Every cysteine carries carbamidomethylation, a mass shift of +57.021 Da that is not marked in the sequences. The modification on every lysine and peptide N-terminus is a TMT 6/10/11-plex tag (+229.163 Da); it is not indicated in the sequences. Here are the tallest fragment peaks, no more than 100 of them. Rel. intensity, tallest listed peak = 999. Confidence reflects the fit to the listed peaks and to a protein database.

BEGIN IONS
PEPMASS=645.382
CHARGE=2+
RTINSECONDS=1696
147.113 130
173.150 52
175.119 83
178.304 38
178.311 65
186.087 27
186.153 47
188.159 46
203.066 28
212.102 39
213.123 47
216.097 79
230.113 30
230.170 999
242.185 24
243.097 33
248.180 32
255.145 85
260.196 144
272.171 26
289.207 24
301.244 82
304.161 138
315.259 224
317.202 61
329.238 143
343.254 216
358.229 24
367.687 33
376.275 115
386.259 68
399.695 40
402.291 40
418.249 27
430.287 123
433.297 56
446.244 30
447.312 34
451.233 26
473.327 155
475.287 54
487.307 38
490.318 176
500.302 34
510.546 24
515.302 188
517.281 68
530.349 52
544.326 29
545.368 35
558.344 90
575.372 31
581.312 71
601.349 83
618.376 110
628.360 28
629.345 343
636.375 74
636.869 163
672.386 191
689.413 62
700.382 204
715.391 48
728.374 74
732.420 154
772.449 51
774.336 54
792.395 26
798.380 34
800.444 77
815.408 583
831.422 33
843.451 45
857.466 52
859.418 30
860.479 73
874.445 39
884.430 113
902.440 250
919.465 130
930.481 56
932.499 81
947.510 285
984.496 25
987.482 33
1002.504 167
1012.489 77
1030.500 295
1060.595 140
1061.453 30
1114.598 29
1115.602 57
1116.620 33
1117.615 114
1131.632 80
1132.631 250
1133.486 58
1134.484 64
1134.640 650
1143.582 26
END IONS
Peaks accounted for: y1 = 376.275, y2 = 433.297, y3 = 490.318, y4 = 618.376, y5 = 732.420, y6 = 860.479, y7 = 947.510, b1 = 343.254, b2 = 430.287, b3 = 558.344, b4 = 672.386, b5 = 800.444, b6 = 857.466, y4-NH3 = 601.349, y5-NH3 = 715.391, y6-NH3 = 843.451, y7-NH3 = 930.481, a1 = 315.259, a2 = 402.291, a3 = 530.349, a5 = 772.449, parent-H2O 2+ = 636.375, parent-NH3 2+ = 636.869, intact tag = 230.170
Assignment: LSQNQGGK
Confidence: almost certain
Theoretical neutral mass: 1288.7505 Da
Share of listed intensity explained: 35%
Backbone bonds with an ion: 7 of 7
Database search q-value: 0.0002
Termini: one end was not made by the enzyme

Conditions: Species: Mus musculus. Conditions of this sample: material: jejunal tissue. The digest was prepared with trypsin. Instrument and fragmentation method: Orbitrap Fusion Lumos, HCD.